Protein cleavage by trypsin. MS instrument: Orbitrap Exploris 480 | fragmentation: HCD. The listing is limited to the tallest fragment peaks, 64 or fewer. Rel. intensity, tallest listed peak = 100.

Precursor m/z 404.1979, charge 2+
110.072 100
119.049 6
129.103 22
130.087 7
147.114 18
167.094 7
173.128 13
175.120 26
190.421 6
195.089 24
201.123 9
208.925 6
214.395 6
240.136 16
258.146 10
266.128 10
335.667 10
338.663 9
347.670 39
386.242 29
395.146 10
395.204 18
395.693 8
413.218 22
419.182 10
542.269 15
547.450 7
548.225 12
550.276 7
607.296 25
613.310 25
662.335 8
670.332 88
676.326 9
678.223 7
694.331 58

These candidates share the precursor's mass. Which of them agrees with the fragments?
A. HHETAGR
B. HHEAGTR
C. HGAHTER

HGAHTER, candidate C. Matched b and y fragment ions: 3 for A, 3 for B and 7 for C.

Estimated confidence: highly likely, 90%
Fragment matches: 110.07: imm H | 167.09: a2 | 175.12: y1 | 195.09: b2 | 266.13: b3 | 335.67: y6(2+) | 542.27: y4 | 613.31: y5 | 670.33: y6